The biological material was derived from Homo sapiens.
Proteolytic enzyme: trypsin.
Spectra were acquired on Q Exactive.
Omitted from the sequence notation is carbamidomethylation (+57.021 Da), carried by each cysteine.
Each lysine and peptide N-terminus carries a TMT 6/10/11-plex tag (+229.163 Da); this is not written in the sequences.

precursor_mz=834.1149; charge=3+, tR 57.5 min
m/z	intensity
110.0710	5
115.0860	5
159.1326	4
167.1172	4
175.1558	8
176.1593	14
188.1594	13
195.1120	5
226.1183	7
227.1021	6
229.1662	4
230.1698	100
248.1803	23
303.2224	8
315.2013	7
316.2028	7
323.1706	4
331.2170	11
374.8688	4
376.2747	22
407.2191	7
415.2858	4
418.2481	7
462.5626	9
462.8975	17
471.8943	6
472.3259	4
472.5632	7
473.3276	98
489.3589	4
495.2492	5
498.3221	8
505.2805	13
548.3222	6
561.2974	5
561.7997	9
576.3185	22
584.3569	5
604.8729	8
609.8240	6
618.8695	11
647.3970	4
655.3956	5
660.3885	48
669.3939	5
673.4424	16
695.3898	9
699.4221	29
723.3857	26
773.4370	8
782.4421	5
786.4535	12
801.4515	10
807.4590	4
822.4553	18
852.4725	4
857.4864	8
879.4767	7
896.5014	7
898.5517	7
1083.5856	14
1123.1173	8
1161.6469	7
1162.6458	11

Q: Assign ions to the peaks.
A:
227.1021 → internal PE
230.1698 → intact tag
303.2224 → a1
331.2170 → b1
376.2747 → y1
415.2858 → internal GK
418.2481 → b2
473.3276 → y2
505.2805 → b3
548.3222 → a4
576.3185 → b4
584.3569 → y3-H2O
618.8695 → b8++
660.3885 → b9-H3PO4++
695.3898 → a5
699.4221 → y4
723.3857 → b5
773.4370 → b11-H3PO4++
786.4535 → y5
801.4515 → precursor-H3PO4+++
822.4553 → b6
852.4725 → b13-H3PO4++
857.4864 → y6
879.4767 → b7
1083.5856 → y8

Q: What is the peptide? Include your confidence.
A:
* TSSAFVGKT[Phospho]PEASPEPK (prob. 99%)

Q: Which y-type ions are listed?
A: y1, y2, y4, y5, y6 and y8.